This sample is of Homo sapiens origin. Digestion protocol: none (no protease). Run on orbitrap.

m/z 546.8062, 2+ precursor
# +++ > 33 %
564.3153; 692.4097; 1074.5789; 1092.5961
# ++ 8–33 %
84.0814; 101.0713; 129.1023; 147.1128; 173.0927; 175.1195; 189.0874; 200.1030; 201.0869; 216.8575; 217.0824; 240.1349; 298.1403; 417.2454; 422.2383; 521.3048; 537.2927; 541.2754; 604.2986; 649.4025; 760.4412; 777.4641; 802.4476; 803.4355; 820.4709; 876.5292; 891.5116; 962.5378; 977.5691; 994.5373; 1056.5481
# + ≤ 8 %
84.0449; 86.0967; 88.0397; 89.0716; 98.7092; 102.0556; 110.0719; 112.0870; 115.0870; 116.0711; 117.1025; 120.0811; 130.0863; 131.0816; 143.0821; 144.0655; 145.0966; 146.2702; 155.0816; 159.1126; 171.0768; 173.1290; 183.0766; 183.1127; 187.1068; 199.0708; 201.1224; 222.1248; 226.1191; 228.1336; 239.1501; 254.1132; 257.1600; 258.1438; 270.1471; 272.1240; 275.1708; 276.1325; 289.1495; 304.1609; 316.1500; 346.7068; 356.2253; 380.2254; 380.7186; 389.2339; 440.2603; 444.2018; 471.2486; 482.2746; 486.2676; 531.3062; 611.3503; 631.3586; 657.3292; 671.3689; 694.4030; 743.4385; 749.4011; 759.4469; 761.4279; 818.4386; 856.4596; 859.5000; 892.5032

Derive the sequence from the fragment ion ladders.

The precursor, m/z 546.8062 with charge state 2+, has neutral mass 1091.598 Da.

From a start of water plus a proton (19.018), the y ions read from the C-terminal end:
y1 147.1128: +128.0950 = K
y2 275.1708: +128.0580 = Q
y3 422.2383: +147.0675 = F
y4 521.3048: +99.0665 = V
y5 649.4025: +128.0977 = K
y6 777.4641: +128.0616 = Q
y7 876.5292: +99.0651 = V
y8 977.5691: +101.0399 = T
From the end of the y ladder to the whole peptide (MH+): 115.04 = D

Starting from a proton (1.007), the b series reads from the N-terminus:
b2 217.0824: +216.0751 = a gap that fits C + L/I, or D + T, or E + S (order open)
b3 316.1500: +99.0676 = V
b 671.3689: +355.2189 = a gap, left open
b 818.4386: +147.0697 = F
Last b ion to whole peptide (MH+, less water): 256.16 = a gap that fits K + Q (order open)

The peptide that matches is DTVQKVFQK, with a calculated mass of 1091.598 Da.

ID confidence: very high
Annotation: 84.04 = immonium Q-NH3, 84.08 = immonium K-NH3, 88.04 = a1, 101.07 = immonium Q, 120.08 = immonium F, 129.10 = y1-H2O, 130.09 = y1-NH3, 147.11 = y1, 189.09 = a2, 199.07 = b2-H2O, 217.08 = b2, 257.16 = y2-H2O, 258.14 = y2-NH3, 275.17 = y2, 298.14 = b3-H2O, 316.15 = b3, 380.72 = y6-NH3++, 389.23 = y6++, 422.24 = y3, 521.30 = y4, 649.40 = y5, 671.37 = b6, 760.44 = y6-NH3, 777.46 = y6, 818.44 = b7, 859.50 = y7-NH3, 876.53 = y7, 977.57 = y8, 1092.60 = prec
Another precursor seems to contribute: EAAQKFLER/2 at m/z 546.30, with 175.12 = y1, 201.09 = b2, 272.12 = b3, 304.16 = y2, 417.25 = y3, 564.32 = y4, 692.41 = y5, 820.47 = y6, 962.54 = y8